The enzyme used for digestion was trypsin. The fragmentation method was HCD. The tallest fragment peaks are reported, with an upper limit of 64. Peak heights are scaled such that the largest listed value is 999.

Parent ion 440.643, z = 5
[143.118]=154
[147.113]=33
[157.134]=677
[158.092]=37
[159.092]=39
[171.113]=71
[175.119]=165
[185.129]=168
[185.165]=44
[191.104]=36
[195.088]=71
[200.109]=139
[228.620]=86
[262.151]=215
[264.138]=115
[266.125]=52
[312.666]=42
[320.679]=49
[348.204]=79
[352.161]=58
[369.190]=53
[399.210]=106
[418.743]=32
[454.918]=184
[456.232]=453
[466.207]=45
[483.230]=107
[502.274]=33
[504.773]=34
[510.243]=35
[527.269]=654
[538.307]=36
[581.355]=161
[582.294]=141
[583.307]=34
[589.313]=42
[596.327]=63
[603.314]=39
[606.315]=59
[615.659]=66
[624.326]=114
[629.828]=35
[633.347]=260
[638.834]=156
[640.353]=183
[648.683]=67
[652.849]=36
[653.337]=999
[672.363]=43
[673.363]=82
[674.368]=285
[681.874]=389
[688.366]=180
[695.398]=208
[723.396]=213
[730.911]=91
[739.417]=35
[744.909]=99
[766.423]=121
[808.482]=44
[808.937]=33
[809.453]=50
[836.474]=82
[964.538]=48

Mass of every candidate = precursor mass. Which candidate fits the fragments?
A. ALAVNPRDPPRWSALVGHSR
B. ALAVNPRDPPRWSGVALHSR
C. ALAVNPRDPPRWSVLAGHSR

Selected: C, ALAVNPRDPPRWSVLAGHSR. Matched b and y ions stand at 15 for A, 13 for B and 18 for C.

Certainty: near certain
Marked peaks:
  157.134 a2
  527.269 y5
  456.232 y4
  681.874 y12²⁺
  633.347 y11²⁺
  262.151 y2
  723.396 internal PPRWSV
  454.918 y12³⁺
  640.353 y6
  185.129 b2
  175.119 y1
  143.118 internal AV-CO
  200.109 y3²⁺
  264.138 y5²⁺
  624.326 internal PPRWS
  483.230 internal NPRD
  399.210 y3
  228.620 y4²⁺
  673.363 y12-NH3²⁺
  171.113 internal AV
  195.088 internal GH
  648.683 y17³⁺
  615.659 y16³⁺
  369.190 internal PRD
  266.125 internal AGH
  320.679 y6²⁺
  672.363 y18³⁺
  159.092 imm W
  158.092 y1-NH3
  191.104 y3-H2O²⁺
  510.243 y5-NH3
  739.417 y7